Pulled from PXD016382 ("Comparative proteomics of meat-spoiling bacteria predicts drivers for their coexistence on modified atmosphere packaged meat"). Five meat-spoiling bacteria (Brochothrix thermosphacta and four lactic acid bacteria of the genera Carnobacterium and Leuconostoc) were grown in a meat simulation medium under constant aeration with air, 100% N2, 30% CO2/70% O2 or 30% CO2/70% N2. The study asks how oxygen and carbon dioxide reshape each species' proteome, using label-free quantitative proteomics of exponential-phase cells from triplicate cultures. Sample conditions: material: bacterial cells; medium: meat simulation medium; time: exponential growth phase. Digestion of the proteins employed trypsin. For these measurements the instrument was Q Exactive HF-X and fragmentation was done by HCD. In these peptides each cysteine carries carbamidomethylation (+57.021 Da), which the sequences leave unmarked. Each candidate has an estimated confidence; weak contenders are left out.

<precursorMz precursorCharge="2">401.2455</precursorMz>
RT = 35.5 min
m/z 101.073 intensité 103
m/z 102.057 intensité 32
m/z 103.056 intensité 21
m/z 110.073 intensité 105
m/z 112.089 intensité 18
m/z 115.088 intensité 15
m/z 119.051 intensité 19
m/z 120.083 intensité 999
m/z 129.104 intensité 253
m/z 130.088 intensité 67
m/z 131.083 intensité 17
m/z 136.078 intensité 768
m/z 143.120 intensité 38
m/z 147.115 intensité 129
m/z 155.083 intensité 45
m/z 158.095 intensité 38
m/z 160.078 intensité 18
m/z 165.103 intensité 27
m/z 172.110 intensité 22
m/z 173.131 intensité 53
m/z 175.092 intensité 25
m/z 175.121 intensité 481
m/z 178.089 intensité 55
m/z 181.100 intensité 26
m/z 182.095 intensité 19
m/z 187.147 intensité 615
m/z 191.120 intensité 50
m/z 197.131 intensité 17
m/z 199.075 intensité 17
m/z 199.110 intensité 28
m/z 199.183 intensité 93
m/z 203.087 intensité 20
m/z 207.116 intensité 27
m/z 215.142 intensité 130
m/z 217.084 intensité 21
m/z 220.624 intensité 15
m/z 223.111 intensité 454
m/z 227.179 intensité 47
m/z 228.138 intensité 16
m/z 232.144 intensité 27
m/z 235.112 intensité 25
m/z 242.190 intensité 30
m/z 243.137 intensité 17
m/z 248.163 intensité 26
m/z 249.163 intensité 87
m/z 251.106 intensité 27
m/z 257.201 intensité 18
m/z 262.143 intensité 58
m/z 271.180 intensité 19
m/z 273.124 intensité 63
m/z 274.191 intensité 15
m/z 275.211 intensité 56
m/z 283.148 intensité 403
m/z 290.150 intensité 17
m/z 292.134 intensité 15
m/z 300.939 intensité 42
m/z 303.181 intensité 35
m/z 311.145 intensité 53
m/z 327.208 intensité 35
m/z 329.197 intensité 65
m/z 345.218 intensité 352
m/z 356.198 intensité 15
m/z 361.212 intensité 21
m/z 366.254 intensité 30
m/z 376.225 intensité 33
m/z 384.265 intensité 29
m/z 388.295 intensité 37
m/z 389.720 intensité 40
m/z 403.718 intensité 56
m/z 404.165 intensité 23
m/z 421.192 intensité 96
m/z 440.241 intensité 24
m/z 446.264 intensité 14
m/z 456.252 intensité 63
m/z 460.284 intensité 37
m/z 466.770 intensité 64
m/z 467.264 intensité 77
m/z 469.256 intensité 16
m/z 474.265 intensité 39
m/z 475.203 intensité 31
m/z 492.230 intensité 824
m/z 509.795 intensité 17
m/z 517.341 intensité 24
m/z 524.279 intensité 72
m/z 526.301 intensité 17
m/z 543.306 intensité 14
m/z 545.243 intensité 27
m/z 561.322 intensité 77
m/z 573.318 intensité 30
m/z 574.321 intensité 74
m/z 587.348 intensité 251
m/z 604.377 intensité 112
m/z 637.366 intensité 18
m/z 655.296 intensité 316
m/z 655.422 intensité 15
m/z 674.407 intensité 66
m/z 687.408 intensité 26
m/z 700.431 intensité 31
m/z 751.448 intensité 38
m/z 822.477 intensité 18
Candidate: TLLEPTK - very strong
Calculated monoisotopic mass: 800.4644 Da | Error: +15.1 ppm | Intensity explained: 22% | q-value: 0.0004 | From protein: Large ribosomal subunit protein uL2 (rplB, A0AAW9JSH4) | Location: 32-38 | Residues the ladder does not order: none
Assigned peaks: 147.115 y(1)+; 248.163 y(2)+; 345.218 y(3)+; 474.265 y(4)+; 587.348 y(5)+; 700.431 y(6)+; 215.142 b(2)+; 129.104 y(1)-H2O+; 130.088 y(1)-NH3+; 327.208 y(3)-H2O+; 456.252 y(4)-H2O+; 197.131 b(2)-H2O+; 637.366 b(6)-H2O+; 187.147 a(2)+; 102.057 Imm-E